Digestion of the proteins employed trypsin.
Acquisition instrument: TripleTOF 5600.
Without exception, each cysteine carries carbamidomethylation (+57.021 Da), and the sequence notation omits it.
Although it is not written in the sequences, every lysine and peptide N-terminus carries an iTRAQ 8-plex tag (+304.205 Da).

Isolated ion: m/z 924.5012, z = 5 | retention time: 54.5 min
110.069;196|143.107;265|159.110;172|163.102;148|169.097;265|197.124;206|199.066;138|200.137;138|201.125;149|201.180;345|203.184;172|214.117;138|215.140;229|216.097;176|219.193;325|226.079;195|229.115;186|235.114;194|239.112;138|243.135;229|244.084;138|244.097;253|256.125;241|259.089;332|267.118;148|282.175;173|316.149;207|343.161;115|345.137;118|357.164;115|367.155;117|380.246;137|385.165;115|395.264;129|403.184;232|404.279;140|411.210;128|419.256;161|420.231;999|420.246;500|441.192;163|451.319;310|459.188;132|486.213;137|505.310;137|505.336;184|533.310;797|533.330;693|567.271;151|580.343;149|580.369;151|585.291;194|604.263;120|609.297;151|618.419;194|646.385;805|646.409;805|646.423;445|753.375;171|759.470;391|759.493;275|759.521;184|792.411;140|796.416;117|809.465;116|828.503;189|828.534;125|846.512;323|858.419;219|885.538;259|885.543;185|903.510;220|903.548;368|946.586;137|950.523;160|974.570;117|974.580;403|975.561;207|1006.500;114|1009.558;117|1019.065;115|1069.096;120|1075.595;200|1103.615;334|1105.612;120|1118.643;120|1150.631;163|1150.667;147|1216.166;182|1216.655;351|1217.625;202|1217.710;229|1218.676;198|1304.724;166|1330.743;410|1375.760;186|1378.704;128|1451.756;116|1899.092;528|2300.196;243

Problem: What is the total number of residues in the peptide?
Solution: It has 37 residues.

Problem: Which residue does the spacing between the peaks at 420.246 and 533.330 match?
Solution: The gap amounts to 113.084; the matching residue is leucine or isoleucine (L/I) at residue mass 113.084.

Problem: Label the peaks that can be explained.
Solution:
- H immonium, 110.069
- int. SGA, 216.097
- y2-NH3²⁺, 282.175
- int. SVE, 316.149
- int. ENV, 343.161
- int. PAIL, 395.264
- int. SSVE, 403.184
- b1, 420.246
- y1, 451.319
- a2, 505.336
- b2, 533.330
- y2, 580.369
- a3, 618.419
- b3, 646.409
- b4, 759.493
- y12²⁺, 809.465
- b5-H2O, 828.503
- b5, 846.512
- b6-H2O, 885.538
- b6, 903.548
- a7, 946.586
- b7, 974.580
- y16-H2O²⁺, 1009.558
- y17²⁺, 1069.096
- b8, 1103.615
- y7, 1118.643
- y18²⁺, 1150.631
- y19²⁺, 1216.166
- y8, 1217.710
- y9, 1304.724
- b10, 1330.743
- y10, 1375.760
- y22-NH3²⁺, 1378.704
- y15, 1899.092

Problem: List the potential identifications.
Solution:
#1 DIIISGAENISSVEIENVMYTHPAILEASVVARPDEK (confidence 99%)

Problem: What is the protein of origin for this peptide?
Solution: Acetate/butyrate--CoA ligase AAE7, peroxisomal (Ahy_B01g055564, A0A445AWH6), residues 452 to 488; it is shared, with other genes numbering 1.

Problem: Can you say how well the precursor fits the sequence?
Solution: The m/z calculates to 924.4965, so the error is +5.1 ppm.